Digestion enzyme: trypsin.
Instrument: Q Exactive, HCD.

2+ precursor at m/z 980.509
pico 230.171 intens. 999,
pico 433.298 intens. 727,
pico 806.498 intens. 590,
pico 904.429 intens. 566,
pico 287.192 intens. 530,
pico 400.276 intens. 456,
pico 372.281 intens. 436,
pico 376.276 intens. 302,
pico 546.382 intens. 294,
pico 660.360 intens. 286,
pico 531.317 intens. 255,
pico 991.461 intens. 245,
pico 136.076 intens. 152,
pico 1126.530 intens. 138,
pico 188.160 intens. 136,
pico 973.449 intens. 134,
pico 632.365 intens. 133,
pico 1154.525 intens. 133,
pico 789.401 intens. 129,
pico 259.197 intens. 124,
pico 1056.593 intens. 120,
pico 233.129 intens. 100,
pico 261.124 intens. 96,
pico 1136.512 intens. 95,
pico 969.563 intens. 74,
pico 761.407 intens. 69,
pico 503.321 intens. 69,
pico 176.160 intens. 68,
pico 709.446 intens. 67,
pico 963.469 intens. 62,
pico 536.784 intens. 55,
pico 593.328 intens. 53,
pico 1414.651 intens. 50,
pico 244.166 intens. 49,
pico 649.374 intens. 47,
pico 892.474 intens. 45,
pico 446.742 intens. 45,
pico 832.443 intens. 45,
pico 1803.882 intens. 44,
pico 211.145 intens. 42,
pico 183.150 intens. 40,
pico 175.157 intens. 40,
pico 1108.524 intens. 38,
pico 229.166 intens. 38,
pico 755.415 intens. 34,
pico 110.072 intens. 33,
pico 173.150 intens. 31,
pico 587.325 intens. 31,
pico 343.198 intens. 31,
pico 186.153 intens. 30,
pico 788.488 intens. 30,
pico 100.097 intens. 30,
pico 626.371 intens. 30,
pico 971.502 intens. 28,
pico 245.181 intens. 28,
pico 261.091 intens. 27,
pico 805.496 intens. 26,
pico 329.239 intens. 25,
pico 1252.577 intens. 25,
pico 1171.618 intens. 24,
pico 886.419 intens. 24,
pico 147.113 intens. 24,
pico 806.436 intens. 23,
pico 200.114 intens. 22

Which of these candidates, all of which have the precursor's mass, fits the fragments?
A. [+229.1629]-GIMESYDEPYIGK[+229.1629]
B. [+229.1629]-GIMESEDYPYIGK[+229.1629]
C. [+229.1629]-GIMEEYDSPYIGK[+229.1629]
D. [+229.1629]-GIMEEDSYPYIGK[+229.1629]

Choice D ([+229.1629]-GIMEEDSYPYIGK[+229.1629]). Count of matched b and y ions: 11 for A, 13 for B, 13 for C and 17 for D.

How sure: very strong
Fragment ions:
230.171 → whole tag
433.298 → y2
806.498 → y5
904.429 → b6
287.192 → b1
400.276 → b2
372.281 → a2
376.276 → y1
546.382 → y3
660.360 → b4
531.317 → b3
991.461 → b7
136.076 → Y immonium
1126.530 → a8
973.449 → b7-18
632.365 → a4
1154.525 → b8
789.401 → b5
259.197 → a1
1056.593 → y7
233.129 → internal YP-28
261.124 → internal YP
1136.512 → b8-18
969.563 → y6
761.407 → a5
503.321 → a3
709.446 → y4
963.469 → a7
1414.651 → b10
971.502 → p-18^2
261.091 → internal ME
1171.618 → y8
886.419 → b6-18